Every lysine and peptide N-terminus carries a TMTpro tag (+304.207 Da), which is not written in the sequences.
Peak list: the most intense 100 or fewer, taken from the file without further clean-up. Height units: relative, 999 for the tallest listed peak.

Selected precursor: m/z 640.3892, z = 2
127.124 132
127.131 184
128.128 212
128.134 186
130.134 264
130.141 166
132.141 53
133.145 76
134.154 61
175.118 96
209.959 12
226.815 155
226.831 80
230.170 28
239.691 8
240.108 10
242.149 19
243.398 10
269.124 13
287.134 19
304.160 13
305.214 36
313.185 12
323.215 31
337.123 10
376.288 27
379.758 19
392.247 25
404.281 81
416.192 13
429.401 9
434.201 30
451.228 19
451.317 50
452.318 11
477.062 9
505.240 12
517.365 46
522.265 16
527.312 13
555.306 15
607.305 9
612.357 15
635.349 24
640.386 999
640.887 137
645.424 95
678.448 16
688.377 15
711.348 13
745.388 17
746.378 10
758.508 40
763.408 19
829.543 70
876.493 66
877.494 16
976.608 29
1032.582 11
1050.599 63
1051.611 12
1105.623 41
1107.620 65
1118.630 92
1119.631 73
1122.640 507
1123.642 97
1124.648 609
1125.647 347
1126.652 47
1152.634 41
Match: VLQLAFER
Assignment confidence: very high, 99%
Also possible: none close
Formula: C53[13C]7H99N13[15N]2O15; Explained intensity: 55%; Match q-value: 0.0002; Source protein: DUF4403 family protein (Bd2538, Q6MK73); Location: 394-401; Protein's organism: Bdellovibrio bacteriovorus; Neutral mass: 1278.764 Da; Order not shown by the fragments: none
Annotated peaks:
127.124,reporter
127.131,reporter
128.128,reporter
128.134,reporter
130.134,reporter
130.141,reporter
132.141,reporter
133.145,reporter
134.154,reporter
175.118,y1+
287.134,y2-NH3+
304.160,y2+
305.214,intact tag
313.185,internal-QLA
376.288,a1+
404.281,b1+
434.201,y3-NH3+
451.228,y3+
505.240,y4-NH3+
517.365,b2+
522.265,y4+
635.349,y5+
640.386,parent++
640.887,parent++ iso1
645.424,b3+
746.378,y6-NH3+
758.508,b4+
763.408,y6+
829.543,b5+
876.493,y7+
877.494,y7+ iso1
976.608,b6+

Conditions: The sample was prepared from Bdellovibrio bacteriovorus HD100. Sample details: strain: HD100 and K-12 MG1655; material: cell pellet; genotype: wild type; medium: Ca/HEPES buffer. Cleaved with trypsin. Instrument | Orbitrap Fusion Lumos.